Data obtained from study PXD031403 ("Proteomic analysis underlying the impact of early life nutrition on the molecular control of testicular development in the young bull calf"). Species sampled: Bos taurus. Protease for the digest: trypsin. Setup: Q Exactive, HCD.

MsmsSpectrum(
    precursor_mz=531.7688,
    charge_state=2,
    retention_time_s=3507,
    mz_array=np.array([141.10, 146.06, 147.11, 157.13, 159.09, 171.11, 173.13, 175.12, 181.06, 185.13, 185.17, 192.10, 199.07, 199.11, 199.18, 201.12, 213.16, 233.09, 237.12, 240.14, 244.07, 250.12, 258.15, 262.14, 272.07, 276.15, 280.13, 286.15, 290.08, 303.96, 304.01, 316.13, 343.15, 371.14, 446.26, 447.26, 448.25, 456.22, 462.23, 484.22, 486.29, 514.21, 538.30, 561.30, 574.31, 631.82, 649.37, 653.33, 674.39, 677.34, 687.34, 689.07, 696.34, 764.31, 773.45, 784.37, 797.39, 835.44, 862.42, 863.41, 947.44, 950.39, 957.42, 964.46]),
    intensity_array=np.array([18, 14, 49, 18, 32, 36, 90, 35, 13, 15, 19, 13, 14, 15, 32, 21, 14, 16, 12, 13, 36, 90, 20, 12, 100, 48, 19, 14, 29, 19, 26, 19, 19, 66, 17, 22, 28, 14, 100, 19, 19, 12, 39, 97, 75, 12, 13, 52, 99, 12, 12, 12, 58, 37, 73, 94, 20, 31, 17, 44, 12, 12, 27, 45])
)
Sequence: EC[Carbamidomethyl]VIVWEK (0.99)
Modifications: carbamidomethylation on C2 | Formula: C48H75N11O14S | Cleavages seen: 6 of 7 | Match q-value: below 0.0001 | Organism: Bos taurus | Stretches of unproven order: E1-C2
Ion assignments: [(147.11, "y1 +K"), (276.15, "y2 +E"), (462.23, "y3 +W"), (561.30, "y4 +V"), (674.39, "y5 +I"), (773.45, "y6 +V"), (290.08, "b2 +EC[Carbamidomethyl]"), (258.15, "y2-H2O"), (272.07, "b2-H2O"), (371.14, "b3-H2O"), (484.22, "b4-H2O"), (159.09, "Imm-W")]